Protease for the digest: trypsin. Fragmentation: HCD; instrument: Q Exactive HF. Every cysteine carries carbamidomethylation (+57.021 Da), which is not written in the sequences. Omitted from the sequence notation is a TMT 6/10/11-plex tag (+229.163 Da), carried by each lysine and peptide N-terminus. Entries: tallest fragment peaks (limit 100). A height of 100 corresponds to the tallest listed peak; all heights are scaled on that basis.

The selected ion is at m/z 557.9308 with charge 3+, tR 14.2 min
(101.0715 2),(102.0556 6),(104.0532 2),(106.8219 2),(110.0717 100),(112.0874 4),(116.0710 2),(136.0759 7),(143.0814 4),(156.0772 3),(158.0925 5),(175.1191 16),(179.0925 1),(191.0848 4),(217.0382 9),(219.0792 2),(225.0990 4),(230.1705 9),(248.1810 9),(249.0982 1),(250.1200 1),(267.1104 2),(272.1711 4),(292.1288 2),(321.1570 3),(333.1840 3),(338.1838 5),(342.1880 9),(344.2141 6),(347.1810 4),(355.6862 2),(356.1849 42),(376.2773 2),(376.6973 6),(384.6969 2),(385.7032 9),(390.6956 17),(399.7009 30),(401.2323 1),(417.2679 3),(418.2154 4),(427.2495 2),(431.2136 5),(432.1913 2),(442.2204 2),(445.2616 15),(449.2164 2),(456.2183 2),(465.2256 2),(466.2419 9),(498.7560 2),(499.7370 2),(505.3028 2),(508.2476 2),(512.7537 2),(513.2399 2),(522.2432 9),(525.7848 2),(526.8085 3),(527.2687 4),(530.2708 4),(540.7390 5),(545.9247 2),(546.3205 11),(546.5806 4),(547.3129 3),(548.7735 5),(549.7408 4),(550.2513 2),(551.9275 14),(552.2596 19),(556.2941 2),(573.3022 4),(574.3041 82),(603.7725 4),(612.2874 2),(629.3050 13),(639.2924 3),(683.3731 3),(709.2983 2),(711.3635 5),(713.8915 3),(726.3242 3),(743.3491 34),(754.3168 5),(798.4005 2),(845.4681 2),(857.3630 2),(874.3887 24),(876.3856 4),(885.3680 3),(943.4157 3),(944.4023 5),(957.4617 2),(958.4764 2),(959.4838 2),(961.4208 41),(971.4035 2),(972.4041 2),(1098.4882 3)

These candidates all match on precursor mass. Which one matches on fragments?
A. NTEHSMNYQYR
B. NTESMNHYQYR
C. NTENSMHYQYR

Candidate A. b and y ions with a match: 19 for A, 11 for B and 11 for C.

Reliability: 99%
Assigned peaks:
Imm-H: 110.0717
b3: 574.3041
b4^2: 356.1849
y7: 961.4208
y5: 743.3491
b5^2: 399.7009
y6: 874.3887
prec-17^3: 552.2596
b5-18^2: 390.6956
y1: 175.1191
b2: 445.2616
prec-18^3: 551.9275
y4: 629.3050
b7^2: 522.2432
cleaved tag: 230.1705
y3: 466.2419
Imm-Y: 136.0759
Imm-E: 102.0556
b1: 344.2141
b4: 711.3635
y7-17: 944.4023
y1-17: 158.0925
y2: 338.1838
y8-18^2: 540.7390
y8^2: 549.7408
b8^2: 603.7725
internal HS: 225.0990
internal SM-28: 191.0848
b4-18^2: 347.1810
Imm-R-17: 112.0874
y5-17: 726.3242
y7-18: 943.4157
a4: 683.3731
y2-17: 321.1570
y8: 1098.4882
a2: 417.2679
b7-18^2: 513.2399
b6-18^2: 456.2183
y3-17: 449.2164
b2-18: 427.2495
b3-18: 556.2941
Imm-Q: 101.0715
internal EH: 267.1104
internal YQ: 292.1288
Imm-M: 104.0532
y6-17: 857.3630
b6^2: 465.2256
internal SM: 219.0792
b5: 798.4005
internal EH-18: 249.0982